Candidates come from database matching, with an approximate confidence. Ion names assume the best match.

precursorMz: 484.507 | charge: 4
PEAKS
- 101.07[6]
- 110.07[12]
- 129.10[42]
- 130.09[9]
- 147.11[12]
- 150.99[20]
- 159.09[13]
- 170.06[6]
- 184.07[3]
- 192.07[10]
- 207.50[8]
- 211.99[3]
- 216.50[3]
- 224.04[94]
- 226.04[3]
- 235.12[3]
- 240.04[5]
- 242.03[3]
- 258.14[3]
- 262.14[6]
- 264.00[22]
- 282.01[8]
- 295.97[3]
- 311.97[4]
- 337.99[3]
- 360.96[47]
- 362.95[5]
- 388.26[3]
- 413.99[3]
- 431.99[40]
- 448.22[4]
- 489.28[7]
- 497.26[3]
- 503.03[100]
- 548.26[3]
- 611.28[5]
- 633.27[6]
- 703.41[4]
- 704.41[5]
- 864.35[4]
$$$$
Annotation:
- 147.11: y1
- 388.26: y3
- 497.26: y8(2+)
- 129.10: y1-H2O
- 130.09: y1-NH3
- 258.14: y2-NH3
- 101.07: imm Q
- 110.07: imm H
- 159.09: imm W
Putative peptide: KWQEEIKPHQQDLQK
Estimated probability: 60%
Also possible: other, 40%

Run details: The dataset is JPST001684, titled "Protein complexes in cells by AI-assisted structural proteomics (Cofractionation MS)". Species sampled: Bacillus subtilis subsp. subtilis str. 168. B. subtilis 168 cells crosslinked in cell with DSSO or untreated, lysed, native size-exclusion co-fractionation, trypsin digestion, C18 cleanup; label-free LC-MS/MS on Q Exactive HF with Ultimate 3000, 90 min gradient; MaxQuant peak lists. Protease: trypsin.